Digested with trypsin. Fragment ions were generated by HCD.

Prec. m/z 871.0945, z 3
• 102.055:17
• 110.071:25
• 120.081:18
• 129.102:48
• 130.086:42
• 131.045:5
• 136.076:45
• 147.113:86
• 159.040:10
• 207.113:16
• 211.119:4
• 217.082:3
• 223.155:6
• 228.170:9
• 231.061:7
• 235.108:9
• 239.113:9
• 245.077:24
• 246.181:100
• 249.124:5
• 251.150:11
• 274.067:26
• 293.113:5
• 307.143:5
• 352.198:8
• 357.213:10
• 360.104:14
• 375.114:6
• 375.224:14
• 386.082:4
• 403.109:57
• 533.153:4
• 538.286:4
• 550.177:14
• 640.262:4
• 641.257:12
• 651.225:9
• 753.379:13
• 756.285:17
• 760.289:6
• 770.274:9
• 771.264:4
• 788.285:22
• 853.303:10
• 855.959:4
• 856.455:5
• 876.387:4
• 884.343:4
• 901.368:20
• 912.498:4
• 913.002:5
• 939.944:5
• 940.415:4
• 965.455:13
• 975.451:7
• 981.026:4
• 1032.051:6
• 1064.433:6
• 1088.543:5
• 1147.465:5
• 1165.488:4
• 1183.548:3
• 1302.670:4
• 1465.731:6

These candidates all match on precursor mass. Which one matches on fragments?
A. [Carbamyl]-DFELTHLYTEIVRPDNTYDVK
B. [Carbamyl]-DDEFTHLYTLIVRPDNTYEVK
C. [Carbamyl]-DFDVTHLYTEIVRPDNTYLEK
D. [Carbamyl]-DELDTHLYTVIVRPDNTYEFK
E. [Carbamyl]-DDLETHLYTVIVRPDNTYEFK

B, that is, [Carbamyl]-DDEFTHLYTLIVRPDNTYEVK. b and y ions matched in the spectrum: 4 for A, 19 for B, 2 for C, 2 for D and 3 for E.

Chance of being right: 0.99
Marked peaks: 102.055: immonium E | 110.071: immonium H | 120.081: immonium F | 129.102: y1-H2O+ | 130.086: y1-NH3+ | 131.045: a1+ | 136.076: immonium Y | 147.113: y1+ | 159.040: b1+ | 211.119: internal TH-CO | 217.082: internal DE-CO | 223.155: internal HL-CO | 228.170: y2-H2O+ | 239.113: internal TH | 245.077: internal DE | 246.181: y2+ | 249.124: internal FT | 251.150: internal HL | 274.067: b2+ | 293.113: internal YE | 352.198: internal THL | 357.213: y3-H2O+ | 375.114: a3+ | 375.224: y3+ | 403.109: b3+ | 538.286: y4+ | 550.177: b4+ | 651.225: b5+ | 753.379: y6+ | 760.289: a6+ | 770.274: b6-H2O+ | 788.285: b6+ | 855.959: y14++ | 856.455: y14++ iso1 | 901.368: b7+ | 912.498: y15++ | 913.002: y15++ iso1 | 965.455: y8+ | 981.026: y16++ | 1064.433: b8+ | 1147.465: b9-H2O+ | 1165.488: b9+ | 1183.548: b19++